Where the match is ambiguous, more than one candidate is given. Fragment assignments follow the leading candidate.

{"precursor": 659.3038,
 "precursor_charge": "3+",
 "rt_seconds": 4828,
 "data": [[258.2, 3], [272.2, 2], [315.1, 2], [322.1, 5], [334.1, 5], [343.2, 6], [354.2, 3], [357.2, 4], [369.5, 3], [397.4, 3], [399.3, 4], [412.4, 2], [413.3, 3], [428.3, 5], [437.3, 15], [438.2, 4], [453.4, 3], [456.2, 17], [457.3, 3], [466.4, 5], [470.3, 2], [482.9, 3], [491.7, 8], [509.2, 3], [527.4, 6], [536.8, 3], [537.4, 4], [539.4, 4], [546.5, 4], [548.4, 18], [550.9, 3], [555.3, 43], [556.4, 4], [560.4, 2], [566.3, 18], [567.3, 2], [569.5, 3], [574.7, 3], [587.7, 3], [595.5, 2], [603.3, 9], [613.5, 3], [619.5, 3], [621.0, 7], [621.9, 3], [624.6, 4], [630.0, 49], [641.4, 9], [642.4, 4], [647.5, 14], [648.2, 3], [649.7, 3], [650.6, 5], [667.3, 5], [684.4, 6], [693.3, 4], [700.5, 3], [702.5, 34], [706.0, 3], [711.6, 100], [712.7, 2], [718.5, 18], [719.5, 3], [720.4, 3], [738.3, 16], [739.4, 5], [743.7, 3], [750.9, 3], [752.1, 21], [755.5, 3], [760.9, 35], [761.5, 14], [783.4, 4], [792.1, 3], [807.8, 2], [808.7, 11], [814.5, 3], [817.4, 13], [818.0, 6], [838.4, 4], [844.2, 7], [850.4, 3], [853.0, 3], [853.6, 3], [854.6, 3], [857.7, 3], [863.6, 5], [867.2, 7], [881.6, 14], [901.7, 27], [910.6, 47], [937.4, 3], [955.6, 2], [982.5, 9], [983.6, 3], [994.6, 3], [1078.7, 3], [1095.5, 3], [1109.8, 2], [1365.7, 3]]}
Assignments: 322.1 = y2 +M[+15.9949]R | 437.3 = y3 +D | 566.3 = y4 +E | 667.3 = y5 +T | 738.3 = y6 +A | 982.5 = y8 +DE | 491.7 = y8++ | 1095.5 = y9 +I | 548.4 = y9++ | 630.0 = y10++ +Y | 711.6 = y11++ +Y | 760.9 = y12++ +V | 817.4 = y13++ +L | 853.0 = y14++ +A | 910.6 = y15++ +D | 272.2 = b3 +GVD | 343.2 = b4 +A | 456.2 = b5 +L | 718.5 = b7 +VY | 881.6 = b8 +Y | 994.6 = b9 +I | 702.5 = y11-H2O++ | 752.1 = y12-H2O++ | 808.7 = y13-H2O++ | 555.3 = b6 or b10++ | 901.7 = b16++ or y15-H2O++ | 457.3 = b5 M+1 | 567.3 = y4 M+1 | 719.5 = b7 M+1 | 739.4 = y6 M+1 | 983.6 = y8 M+1
Shortlist:
* GVDALVYYIDEATEDM[+15.9949]R, probability 99%
Mods: oxidation on M16; Chemical formula: C85H130N20O32S; Monoisotopic mass: 1974.8881 Da; Matched intensity: 67%; Neutral mass: 1974.890 Da

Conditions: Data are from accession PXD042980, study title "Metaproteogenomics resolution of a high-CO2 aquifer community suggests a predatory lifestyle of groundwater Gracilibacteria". Sample details: organism: groundwater microbial community; material: filtered groundwater biomass; setting: high-CO2 cold-water geyser groundwater; extract: SDS protein extract, in-gel tryptic digest. Proteolysis was carried out with trypsin. The fragmentation method was CID, and the measurements were made on LTQ Orbitrap Elite. Fragment masses are of low resolution, good to about 0.5 m/z.